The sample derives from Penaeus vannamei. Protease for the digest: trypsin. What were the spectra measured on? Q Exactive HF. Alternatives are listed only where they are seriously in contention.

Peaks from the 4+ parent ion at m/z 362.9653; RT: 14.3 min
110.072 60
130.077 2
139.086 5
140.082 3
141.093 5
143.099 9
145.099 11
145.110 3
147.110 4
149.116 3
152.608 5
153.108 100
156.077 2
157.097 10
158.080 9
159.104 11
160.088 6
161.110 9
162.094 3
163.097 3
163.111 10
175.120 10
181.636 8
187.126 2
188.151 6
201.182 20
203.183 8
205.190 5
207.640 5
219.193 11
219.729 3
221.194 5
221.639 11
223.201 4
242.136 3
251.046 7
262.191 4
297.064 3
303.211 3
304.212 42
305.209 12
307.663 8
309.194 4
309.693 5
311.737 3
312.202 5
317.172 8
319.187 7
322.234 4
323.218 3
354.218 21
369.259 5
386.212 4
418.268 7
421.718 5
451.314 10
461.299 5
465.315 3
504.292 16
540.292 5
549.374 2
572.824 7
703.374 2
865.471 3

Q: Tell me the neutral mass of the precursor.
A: Applying (m/z − 1.00728) × 4 yields 1447.832 Da.

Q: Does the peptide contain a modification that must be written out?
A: Yes - an iTRAQ 8-plex tag on the N-terminus and an iTRAQ 8-plex tag on K6.

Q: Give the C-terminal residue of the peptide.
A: Arginine, i.e. R.

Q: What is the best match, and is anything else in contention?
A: (+304.21)-HGDIDK(+304.21)R - high, 90%

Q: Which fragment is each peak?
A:
mz,ion
175.120,y1
304.212,y2^2
418.268,y4^2
504.292,y6^2
221.639,b1^2
307.663,b3^2
421.718,b5^2
110.072,immonium H
305.209,intact tag

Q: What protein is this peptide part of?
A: Putative cytoplasmic polyadenylation element-binding protein 2 (C7M84_001477, A0A423TTK9), residues 350 to 356.

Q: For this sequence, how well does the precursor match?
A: The deviation from the calculated m/z of 362.9662 is -2.5 ppm.

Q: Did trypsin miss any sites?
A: 1, C-terminal to K6.